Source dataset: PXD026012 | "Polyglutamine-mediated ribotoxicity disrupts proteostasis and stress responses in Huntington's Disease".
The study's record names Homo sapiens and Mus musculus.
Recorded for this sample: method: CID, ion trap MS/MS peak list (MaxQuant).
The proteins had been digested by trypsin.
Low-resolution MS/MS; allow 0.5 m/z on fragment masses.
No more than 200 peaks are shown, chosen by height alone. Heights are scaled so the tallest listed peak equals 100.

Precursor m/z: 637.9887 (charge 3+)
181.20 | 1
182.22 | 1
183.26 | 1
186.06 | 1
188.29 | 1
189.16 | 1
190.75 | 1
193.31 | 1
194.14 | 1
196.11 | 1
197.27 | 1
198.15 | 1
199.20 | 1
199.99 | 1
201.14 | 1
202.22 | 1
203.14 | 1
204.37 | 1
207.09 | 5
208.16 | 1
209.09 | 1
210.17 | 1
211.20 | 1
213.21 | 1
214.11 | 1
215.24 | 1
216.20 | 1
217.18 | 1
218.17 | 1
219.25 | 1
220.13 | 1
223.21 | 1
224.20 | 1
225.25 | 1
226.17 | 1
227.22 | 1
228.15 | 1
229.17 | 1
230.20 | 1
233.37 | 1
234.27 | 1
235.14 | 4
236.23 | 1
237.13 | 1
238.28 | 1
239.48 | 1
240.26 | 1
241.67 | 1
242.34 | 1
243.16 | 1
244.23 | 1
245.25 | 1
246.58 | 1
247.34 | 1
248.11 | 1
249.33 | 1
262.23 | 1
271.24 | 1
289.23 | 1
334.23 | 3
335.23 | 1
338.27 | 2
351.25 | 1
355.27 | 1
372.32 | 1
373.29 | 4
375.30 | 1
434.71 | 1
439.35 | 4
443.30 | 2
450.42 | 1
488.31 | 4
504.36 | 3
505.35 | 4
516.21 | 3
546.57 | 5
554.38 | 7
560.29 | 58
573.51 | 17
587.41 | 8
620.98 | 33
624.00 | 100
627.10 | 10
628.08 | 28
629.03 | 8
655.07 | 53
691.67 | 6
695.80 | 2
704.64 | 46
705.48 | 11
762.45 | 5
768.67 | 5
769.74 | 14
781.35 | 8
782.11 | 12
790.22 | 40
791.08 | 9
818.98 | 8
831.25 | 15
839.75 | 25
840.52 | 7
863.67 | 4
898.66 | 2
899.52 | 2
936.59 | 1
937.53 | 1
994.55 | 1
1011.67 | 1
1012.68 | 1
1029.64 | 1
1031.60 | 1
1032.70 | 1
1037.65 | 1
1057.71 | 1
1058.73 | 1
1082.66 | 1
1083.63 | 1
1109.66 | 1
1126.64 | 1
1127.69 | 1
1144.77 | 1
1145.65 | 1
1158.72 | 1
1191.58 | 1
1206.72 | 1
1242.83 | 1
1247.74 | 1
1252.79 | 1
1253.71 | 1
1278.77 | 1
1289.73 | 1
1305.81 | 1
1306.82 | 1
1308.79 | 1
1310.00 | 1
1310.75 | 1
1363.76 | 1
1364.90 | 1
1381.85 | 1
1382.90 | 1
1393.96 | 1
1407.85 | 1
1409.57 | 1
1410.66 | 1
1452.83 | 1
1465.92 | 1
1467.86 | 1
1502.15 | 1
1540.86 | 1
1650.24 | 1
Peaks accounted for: 560.29 (y13^3) | 655.07 (y10^2) | 704.64 (y11^2) | 790.22 (y12^2) | 839.75 (y13^2) | 573.51 (y9^2) | 831.25 (y13-NH3^2) | 781.35 (y12-NH3^2 or y12-H2O^2) | 587.41 (b5-NH3) | 818.98 (b13^2) | 207.09 (a2) | 546.57 (b13^3) | 235.14 (b2) | 488.31 (b4-NH3) | 505.35 (b4) | 373.29 (y3) | 334.23 (b3) | 516.21 (y8^2) | 504.36 (y4)
Candidate sequences:
#1 SFVK(carb)VYNYNHLMPTR | 0.90
Elemental formula: C87H130N24O23S; Precursor mass error: -1.0 ppm; Intensity explained: 51%; Backbone bonds with an ion: 9 of 14; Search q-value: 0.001; Protein match: Large ribosomal subunit protein eL27 (RPL27, P61353); Residues: 70-84; Organism: Homo sapiens